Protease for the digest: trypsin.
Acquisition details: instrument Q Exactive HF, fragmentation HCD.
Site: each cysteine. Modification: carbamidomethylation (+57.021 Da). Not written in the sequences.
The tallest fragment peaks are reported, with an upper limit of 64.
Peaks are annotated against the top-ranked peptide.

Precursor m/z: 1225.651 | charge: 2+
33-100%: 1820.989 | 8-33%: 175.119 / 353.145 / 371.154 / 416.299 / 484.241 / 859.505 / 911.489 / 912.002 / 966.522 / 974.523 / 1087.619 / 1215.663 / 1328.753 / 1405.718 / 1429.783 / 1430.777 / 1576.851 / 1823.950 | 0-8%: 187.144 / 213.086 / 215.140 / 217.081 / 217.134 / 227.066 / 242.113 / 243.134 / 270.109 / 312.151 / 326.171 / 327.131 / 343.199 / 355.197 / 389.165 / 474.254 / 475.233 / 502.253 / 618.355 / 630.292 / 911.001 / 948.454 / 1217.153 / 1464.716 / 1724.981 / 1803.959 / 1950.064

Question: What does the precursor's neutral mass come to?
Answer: 2449.287 Da [(m/z − 1.00728) × 2].

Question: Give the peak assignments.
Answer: [(1820.989, "y15"), (859.505, "y7"), (1430.777, "y12 iso1"), (371.154, "b4-18"), (1328.753, "y11"), (1429.783, "y12"), (1215.663, "y10"), (484.241, "b5-18"), (974.523, "y8"), (1576.851, "y13"), (966.522, "y16-17^2+"), (416.299, "y3"), (175.119, "y1"), (1087.619, "y9"), (911.001, "y15^2+"), (1217.153, "p-17^2+"), (389.165, "b4"), (1803.959, "y15-17"), (474.254, "a5"), (502.253, "b5"), (618.355, "y5"), (270.109, "b3-18"), (343.199, "int TLQ"), (217.081, "b2"), (187.144, "int TL-28"), (215.140, "int TL")]

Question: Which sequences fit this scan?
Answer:
- ESATLQPFFTLQLDIQSDKIR, 0.99